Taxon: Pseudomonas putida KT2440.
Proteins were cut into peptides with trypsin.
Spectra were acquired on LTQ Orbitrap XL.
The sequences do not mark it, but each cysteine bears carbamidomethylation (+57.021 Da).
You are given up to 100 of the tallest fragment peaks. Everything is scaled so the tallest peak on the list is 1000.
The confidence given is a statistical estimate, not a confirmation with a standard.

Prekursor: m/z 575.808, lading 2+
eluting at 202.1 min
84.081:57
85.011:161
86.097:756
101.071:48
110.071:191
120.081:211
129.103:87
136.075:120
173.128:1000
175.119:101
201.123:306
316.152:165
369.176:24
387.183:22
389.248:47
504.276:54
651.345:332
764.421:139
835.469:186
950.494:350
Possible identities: {"SLDALFDLTR": 0.99}
Formula: C51H83N13O17; Theoretical neutral mass: 1149.6030 Da; Matched intensity: 85%; Bond coverage: 7 of 9; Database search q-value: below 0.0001; From protein: Acyl-homoserine lactone acylase QuiP (quiP, Q88NU6); Location: 407-416; Observed mass: 1149.601 Da; Residues whose order the peaks leave open: S1-L2, L8-T9
Peak assignments:
y1: 175.119
y3: 389.248
y4: 504.276
y5: 651.345
y6: 764.421
y7: 835.469
y8: 950.494
b2: 201.123
b3: 316.152
b4: 387.183
b4-18: 369.176
a2: 173.128
L/I immonium: 86.097
F immonium: 120.081